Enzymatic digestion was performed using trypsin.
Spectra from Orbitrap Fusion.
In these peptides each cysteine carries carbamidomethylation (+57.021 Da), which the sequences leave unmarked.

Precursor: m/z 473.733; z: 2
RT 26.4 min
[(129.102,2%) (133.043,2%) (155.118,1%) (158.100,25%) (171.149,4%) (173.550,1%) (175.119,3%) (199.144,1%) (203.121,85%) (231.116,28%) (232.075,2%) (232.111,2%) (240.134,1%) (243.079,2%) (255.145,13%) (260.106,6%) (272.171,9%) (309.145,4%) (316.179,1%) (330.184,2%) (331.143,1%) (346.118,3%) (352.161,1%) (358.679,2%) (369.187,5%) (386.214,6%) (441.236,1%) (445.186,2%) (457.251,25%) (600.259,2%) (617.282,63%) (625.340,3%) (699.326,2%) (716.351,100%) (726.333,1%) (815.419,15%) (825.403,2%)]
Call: MVVCANPR
Estimated probability: 0.99
Chemical formula: C38H67N13O11S2
Theoretical neutral mass: 945.4524 Da
Cleavages seen: 7 of 7
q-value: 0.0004
Precursor neutral mass: 945.451 Da
Residues the ladder does not order: none
Peak labels:
* 716.351 = y(6)
* 203.121 = a(2)
* 617.282 = y(5)
* 231.116 = b(2)
* 457.251 = y(4)
* 815.419 = y(7)
* 255.145 = y(2)-NH3
* 272.171 = y(2)
* 386.214 = y(3)
* 260.106 = int(VC)
* 369.187 = y(3)-NH3
* 309.145 = y(5)++
* 171.149 = int(VV-CO)
* 175.119 = y(1)
* 346.118 = int(CAN)
* 600.259 = y(5)-NH3
* 445.186 = int(VCAN)
* 699.326 = y(6)-NH3
* 358.679 = y(6)++
* 330.184 = b(3)
* 232.075 = int(CA)
* 232.111 = int(VC-CO)
* 133.043 = immonium C(cam)
* 199.144 = int(VV)
* 331.143 = int(VCA)